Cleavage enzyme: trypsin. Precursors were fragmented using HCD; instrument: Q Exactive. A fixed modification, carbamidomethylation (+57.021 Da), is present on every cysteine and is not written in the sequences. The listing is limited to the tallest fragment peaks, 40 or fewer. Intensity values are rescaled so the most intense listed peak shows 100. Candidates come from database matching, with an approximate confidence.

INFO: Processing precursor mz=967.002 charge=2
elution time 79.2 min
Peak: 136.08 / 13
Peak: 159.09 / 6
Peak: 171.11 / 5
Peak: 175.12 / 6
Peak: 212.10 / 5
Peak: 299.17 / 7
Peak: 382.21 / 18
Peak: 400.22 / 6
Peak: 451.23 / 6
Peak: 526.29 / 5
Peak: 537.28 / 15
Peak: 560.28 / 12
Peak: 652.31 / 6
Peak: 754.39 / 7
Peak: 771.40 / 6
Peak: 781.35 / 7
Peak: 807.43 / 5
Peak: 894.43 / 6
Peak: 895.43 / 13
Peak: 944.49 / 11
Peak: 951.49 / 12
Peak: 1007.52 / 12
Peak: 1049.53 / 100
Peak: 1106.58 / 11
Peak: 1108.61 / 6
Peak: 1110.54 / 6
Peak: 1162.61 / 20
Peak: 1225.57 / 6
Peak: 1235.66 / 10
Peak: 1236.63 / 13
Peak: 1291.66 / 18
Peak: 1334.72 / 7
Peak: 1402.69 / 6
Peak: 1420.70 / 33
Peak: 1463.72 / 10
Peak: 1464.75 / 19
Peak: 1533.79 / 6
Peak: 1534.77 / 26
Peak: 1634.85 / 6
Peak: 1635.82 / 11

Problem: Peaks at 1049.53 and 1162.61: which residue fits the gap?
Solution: Observed difference: 113.08. Matching residue: leucine or isoleucine (L/I). Residue mass: 113.08.

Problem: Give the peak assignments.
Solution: 171.11: b2; 175.12: y1; 299.17: b3; 382.21: b4-H2O; 400.22: b4; 771.40: b7; 1049.53: y9; 1162.61: y10; 1291.66: y11; 1402.69: y12-H2O; 1420.70: y12; 1533.79: y13; 1634.85: y14

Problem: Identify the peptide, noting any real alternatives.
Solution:
* VAQTIEEIPELFESATR (confidence 0.99)

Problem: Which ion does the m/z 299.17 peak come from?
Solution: Peak m/z 299.17 -> b3: the first 3 residues (VAQ), charge 1+.